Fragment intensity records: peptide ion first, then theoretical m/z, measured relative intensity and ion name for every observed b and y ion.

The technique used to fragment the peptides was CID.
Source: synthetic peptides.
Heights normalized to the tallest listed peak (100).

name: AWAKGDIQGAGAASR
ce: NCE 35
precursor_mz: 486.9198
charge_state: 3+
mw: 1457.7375
m/z (Th)	Abund [%]	assignment
461.25	100	y(5)
435.73	74	b(8)++
589.31	64	y(7)
601.32	49	y(13)++
499.76	38	b(10)++
464.24	25	b(9)++
333.19	25	y(3)
404.23	20	y(4)
258.12	19	b(2)
528.27	15	b(11)++
563.79	12	b(12)++
870.45	11	b(8)
742.39	11	b(7)
532.28	11	y(6)
295.16	9	y(7)++
262.15	8	y(2)
359.19	8	y(8)++
457.26	7	b(4)
599.30	7	b(13)++
329.16	6	b(3)
266.65	5	y(6)++
565.80	4	y(12)++
642.82	4	b(14)++
629.30	4	b(6)
927.47	4	b(9)
514.28	3	b(5)
371.70	3	b(7)++
231.13	2	y(5)++
501.75	2	y(11)++
473.24	2	y(10)++
175.12	2	y(1)
257.64	2	b(5)++
315.16	1	b(6)++
694.36	1	y(14)++
229.13	1	b(4)++
717.36	1	y(8)
998.51	1	b(10)
202.62	1	y(4)++
167.10	1	y(3)++
1055.53	1	b(11)
1002.50	1	y(11)
1126.56	1	b(12)
//

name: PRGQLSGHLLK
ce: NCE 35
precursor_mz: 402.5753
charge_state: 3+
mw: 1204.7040
m/z (Th)	Abund [%]	assignment
473.76	100	b(9)++
530.31	85	b(10)++
654.39	53	y(6)
567.36	52	y(5)
439.24	49	b(4)
417.22	33	b(8)++
327.70	30	y(6)++
373.28	26	y(3)
552.33	18	b(5)
311.18	16	b(3)
254.16	16	b(2)
147.11	15	y(1)
320.18	15	b(6)++
260.20	14	y(2)
255.67	12	y(4)++
384.24	11	y(7)++
510.34	10	y(4)
276.67	10	b(5)++
284.18	9	y(5)++
220.12	9	b(4)++
696.38	7	b(7)
554.83	4	y(10)++
476.78	4	y(9)++
767.48	4	y(7)
639.36	4	b(6)
348.69	3	b(7)++
833.44	2	b(8)
448.27	1	y(8)++
187.14	1	y(3)++
946.52	1	b(9)
127.58	1	b(2)++
156.09	1	b(3)++
952.56	1	y(9)
//

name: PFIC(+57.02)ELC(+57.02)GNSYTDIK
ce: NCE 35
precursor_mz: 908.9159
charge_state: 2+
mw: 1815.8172
m/z (Th)	Abund [%]	assignment
1057.46	100	y(9)
897.43	62	y(8)
1459.62	62	y(12)
1170.55	58	y(10)
1557.63	48	b(13)
760.37	42	b(6)
1299.59	38	y(11)
726.37	28	y(6)
1572.70	25	y(13)
647.29	22	b(5)
786.86	19	y(13)++
840.41	16	y(7)
476.27	15	y(4)
920.40	15	b(7)
1091.46	15	b(9)
358.21	14	b(3)
1442.61	13	b(12)
639.33	13	y(5)
1670.72	13	b(14)
518.24	12	b(4)
1178.50	11	b(10)
1341.56	9	b(11)
375.22	8	y(3)
977.42	7	b(8)
730.31	5	y(12)++
260.20	4	y(2)
860.39	4	y(14)++
1719.77	1	y(14)
449.22	1	y(8)++
650.30	1	y(11)++
529.23	1	y(9)++
//

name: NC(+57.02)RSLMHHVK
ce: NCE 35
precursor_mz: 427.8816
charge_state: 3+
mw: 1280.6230
m/z (Th)	Abund [%]	assignment
568.27	100	b(9)++
518.73	78	b(8)++
504.28	41	y(8)++
520.30	39	y(4)
631.30	27	b(5)
584.30	23	y(9)++
651.34	22	y(5)
383.24	21	y(3)
326.17	15	y(5)++
147.11	15	y(1)
260.65	14	y(4)++
450.20	13	b(7)++
762.34	12	b(6)
518.21	11	b(4)
899.40	9	b(7)
275.08	9	b(2)
316.15	9	b(5)++
246.18	8	y(2)
381.67	6	b(6)++
382.72	5	y(6)++
259.61	4	b(4)++
192.12	3	y(3)++
431.18	2	b(3)
216.09	2	b(3)++
1036.46	1	b(8)
764.42	1	y(6)
//

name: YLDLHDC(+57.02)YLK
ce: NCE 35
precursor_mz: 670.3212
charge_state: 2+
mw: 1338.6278
m/z (Th)	Abund [%]	assignment
835.38	100	y(6)
532.25	77	y(8)++
1063.49	74	y(8)
392.18	61	b(3)
698.32	49	y(5)
583.29	49	y(4)
948.46	43	y(7)
1193.53	36	b(9)
757.35	29	b(6)
588.79	26	y(9)++
642.32	25	b(5)
1080.45	18	b(8)
418.19	16	y(6)++
474.73	16	y(7)++
277.15	14	b(2)
917.38	9	b(7)
505.27	7	b(4)
423.26	5	y(3)
260.20	4	y(2)
597.27	3	b(9)++
1176.57	3	y(9)
540.73	2	b(8)++
459.19	2	b(7)++
379.18	1	b(6)++
//

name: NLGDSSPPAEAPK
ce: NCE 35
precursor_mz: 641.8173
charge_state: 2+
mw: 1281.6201
m/z (Th)	Abund [%]	assignment
709.39	100	y(7)
1055.50	77	y(11)
883.45	33	y(9)
574.25	31	b(6)
796.42	30	y(8)
1039.47	21	b(11)
244.17	18	y(2)
228.13	18	b(2)
998.48	16	y(10)
400.18	15	b(4)
487.21	12	b(5)
968.43	11	b(10)
315.20	10	y(3)
584.80	9	y(12)++
612.34	8	y(6)
285.16	4	b(3)
444.25	3	y(4)
528.25	3	y(11)++
839.39	2	b(9)
442.23	2	y(9)++
355.20	1	y(7)++
671.30	1	b(7)
515.28	1	y(5)
1136.52	1	b(12)
499.74	1	y(10)++
398.71	1	y(8)++
1168.58	1	y(12)
768.35	1	b(8)
//

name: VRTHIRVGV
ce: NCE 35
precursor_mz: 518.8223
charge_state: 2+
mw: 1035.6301
m/z (Th)	Abund [%]	assignment
469.29	100	y(8)++
460.28	94	b(8)++
382.24	17	b(6)++
781.47	12	y(7)
680.42	5	y(6)
430.28	5	y(4)
256.18	5	b(2)
494.28	4	b(4)
607.37	4	b(5)
391.24	3	y(7)++
543.36	3	y(5)
763.47	2	b(6)
274.18	2	y(3)
431.77	2	b(7)++
175.11	1	y(2)
340.71	1	y(6)++
357.22	1	b(3)
304.19	1	b(5)++
919.56	1	b(8)
247.65	1	b(4)++
937.57	1	y(8)
//

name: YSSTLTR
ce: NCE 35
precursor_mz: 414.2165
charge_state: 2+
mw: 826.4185
m/z (Th)	Abund [%]	assignment
577.33	100	y(5)
251.10	47	b(2)
664.36	27	y(6)
389.25	17	y(3)
490.30	16	y(4)
276.17	11	y(2)
175.12	7	y(1)
653.31	4	b(6)
552.27	3	b(5)
289.17	2	y(5)++
439.18	2	b(4)
338.13	2	b(3)
332.68	1	y(6)++
//

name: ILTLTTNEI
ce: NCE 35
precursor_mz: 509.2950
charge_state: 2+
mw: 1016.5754
m/z (Th)	Abund [%]	assignment
886.49	100	b(8)
476.24	76	y(4)
542.35	56	b(5)
577.28	48	y(5)
643.40	37	b(6)
441.31	35	b(4)
375.19	34	y(3)
757.45	16	b(7)
328.22	14	b(3)
791.41	12	y(7)
690.37	11	y(6)
261.14	7	y(2)
227.18	7	b(2)
904.50	3	y(8)
//

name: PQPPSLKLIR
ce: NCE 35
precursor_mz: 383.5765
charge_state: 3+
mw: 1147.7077
m/z (Th)	Abund [%]	assignment
462.31	100	y(8)++
226.12	12	b(2)
401.29	4	y(3)
413.78	3	y(7)++
365.25	1	y(6)++
529.38	1	y(4)
288.20	1	y(2)
620.34	1	b(6)
374.72	1	b(7)++
526.33	1	y(9)++
265.19	1	y(4)++
175.12	1	y(1)
507.26	1	b(5)
431.26	1	b(8)++
826.55	1	y(7)
729.50	1	y(6)
321.74	1	y(5)++
201.15	1	y(3)++
487.81	1	b(9)++
642.47	1	y(5)
323.17	1	b(3)
420.22	1	b(4)
748.44	1	b(7)
144.61	1	y(2)++
861.52	1	b(8)
//

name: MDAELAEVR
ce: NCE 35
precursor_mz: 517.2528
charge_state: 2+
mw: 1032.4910
m/z (Th)	Abund [%]	assignment
474.27	100	y(4)
587.35	87	y(5)
787.43	84	y(7)
403.23	39	y(3)
447.15	37	b(4)
716.39	36	y(6)
560.24	35	b(5)
247.07	34	b(2)
902.46	31	y(8)
274.19	24	y(2)
318.11	21	b(3)
631.28	18	b(6)
760.32	13	b(7)
859.39	10	b(8)
175.12	6	y(1)
394.22	3	y(7)++
451.73	1	y(8)++
294.18	1	y(5)++
//

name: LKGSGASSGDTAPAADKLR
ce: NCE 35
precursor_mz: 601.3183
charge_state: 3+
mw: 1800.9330
m/z (Th)	Abund [%]	assignment
780.88	100	y(17)++
770.45	47	y(7)
385.73	38	y(7)++
386.24	38	b(4)
1032.50	12	b(12)
416.30	9	y(3)
752.37	9	y(16)++
708.86	8	y(15)++
673.40	8	y(6)
644.83	7	y(13)++
860.41	6	b(10)
242.19	5	b(2)
516.75	5	b(12)++
529.29	5	y(10)++
557.80	4	y(11)++
421.25	4	y(8)++
514.30	4	b(6)
481.23	4	b(11)++
531.32	4	y(4)
745.38	4	b(9)
961.46	4	b(11)
565.28	3	b(13)++
841.49	3	y(8)
814.42	3	b(18)++
680.35	3	y(14)++
942.54	2	y(9)
288.20	2	y(2)
443.26	2	b(5)
688.36	2	b(8)
693.83	2	b(16)++
337.20	1	y(6)++
757.88	1	b(17)++
301.17	1	b(7)++
636.31	1	b(15)++
266.17	1	y(4)++
844.93	1	y(18)++
175.12	1	y(1)
430.71	1	b(10)++
1114.59	1	y(11)
208.65	1	y(3)++
299.21	1	b(3)
1386.65	1	b(16)
1201.62	1	y(12)
1057.56	1	y(10)
373.20	1	b(9)++
257.65	1	b(6)++
344.68	1	b(8)++
1288.65	1	y(13)
1129.55	1	b(13)
222.13	1	b(5)++
1271.62	1	b(15)
602.36	1	y(5)
1200.59	1	b(14)
//

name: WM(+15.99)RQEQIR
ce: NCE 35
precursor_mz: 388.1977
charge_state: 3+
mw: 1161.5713
m/z (Th)	Abund [%]	assignment
488.75	100	y(7)++
415.24	34	y(6)++
416.26	21	y(3)
288.20	10	y(2)
374.17	8	b(5)++
309.64	7	b(4)++
334.12	6	b(2)
545.30	4	y(4)
438.20	4	b(6)++
175.12	3	y(1)
618.28	1	b(4)
494.74	1	b(7)++
490.22	1	b(3)
208.63	1	y(3)++
673.36	1	y(5)
245.62	1	b(3)++
273.16	1	y(4)++
875.38	1	b(6)
747.32	1	b(5)
//

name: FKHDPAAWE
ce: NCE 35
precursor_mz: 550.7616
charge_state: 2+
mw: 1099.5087
m/z (Th)	Abund [%]	assignment
477.23	100	y(8)++
477.24	100	b(8)++
528.26	47	b(4)
573.27	36	y(5)
767.38	33	b(7)
334.14	19	y(2)
825.35	11	y(7)
696.35	9	b(6)
953.45	8	y(8)
953.46	8	b(8)
276.17	7	b(2)
405.18	4	y(3)
688.29	4	y(6)
413.18	3	y(7)++
413.23	3	b(3)
384.20	3	b(7)++
476.21	2	y(4)
625.31	1	b(5)
313.16	1	b(5)++
//